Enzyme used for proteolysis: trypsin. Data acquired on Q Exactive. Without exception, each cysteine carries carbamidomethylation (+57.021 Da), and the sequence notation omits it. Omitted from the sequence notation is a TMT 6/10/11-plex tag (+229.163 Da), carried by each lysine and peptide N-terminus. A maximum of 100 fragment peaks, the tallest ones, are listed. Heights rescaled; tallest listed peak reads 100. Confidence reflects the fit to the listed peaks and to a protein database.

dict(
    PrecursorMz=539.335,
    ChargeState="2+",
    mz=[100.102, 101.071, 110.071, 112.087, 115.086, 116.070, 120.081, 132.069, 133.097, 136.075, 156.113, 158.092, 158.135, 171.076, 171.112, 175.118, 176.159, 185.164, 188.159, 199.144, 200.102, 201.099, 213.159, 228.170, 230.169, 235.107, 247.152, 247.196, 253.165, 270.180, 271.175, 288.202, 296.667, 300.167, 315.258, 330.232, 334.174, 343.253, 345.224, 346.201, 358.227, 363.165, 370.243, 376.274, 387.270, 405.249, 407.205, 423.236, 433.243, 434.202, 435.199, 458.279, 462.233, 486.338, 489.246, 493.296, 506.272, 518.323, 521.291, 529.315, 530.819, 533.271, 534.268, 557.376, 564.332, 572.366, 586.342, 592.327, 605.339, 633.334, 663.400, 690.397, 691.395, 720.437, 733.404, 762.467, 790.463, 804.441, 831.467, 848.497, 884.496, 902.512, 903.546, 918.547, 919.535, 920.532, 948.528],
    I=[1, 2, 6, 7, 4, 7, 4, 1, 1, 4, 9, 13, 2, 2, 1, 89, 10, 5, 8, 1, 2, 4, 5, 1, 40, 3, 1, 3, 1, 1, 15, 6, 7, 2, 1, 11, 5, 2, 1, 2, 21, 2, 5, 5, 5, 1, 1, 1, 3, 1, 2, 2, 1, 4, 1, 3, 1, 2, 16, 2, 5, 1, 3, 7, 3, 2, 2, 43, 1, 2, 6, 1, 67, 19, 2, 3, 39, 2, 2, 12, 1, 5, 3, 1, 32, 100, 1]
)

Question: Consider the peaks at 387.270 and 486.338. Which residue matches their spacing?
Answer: The gap comes to 99.068. The residue that fits is valine (V), residue mass 99.068.

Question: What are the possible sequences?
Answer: QYAVVIR
Match probability: 0.99
Competing matches: none in contention

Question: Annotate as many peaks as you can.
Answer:
m/z 101.071: imm. Q
m/z 112.087: imm. R-NH3
m/z 136.075: imm. Y
m/z 158.092: y1-NH3+
m/z 171.112: AV internal
m/z 175.118: y1+
m/z 185.164: VI-CO internal
m/z 199.144: VV internal
m/z 213.159: VI internal
m/z 230.169: cleaved tag
m/z 235.107: YA internal
m/z 270.180: AVV internal
m/z 271.175: y2-NH3+
m/z 288.202: y2+
m/z 330.232: a1+
m/z 334.174: YAV internal
m/z 358.227: b1+
m/z 370.243: y3-NH3+
m/z 387.270: y3+
m/z 433.243: YAVV internal
m/z 486.338: y4+
m/z 493.296: a2+
m/z 521.291: b2+
m/z 530.819: p-NH3++
m/z 557.376: y5+
m/z 564.332: a3+
m/z 592.327: b3+
m/z 663.400: a4+
m/z 691.395: b4+
m/z 720.437: y6+
m/z 762.467: a5+
m/z 790.463: b5+
m/z 903.546: b6+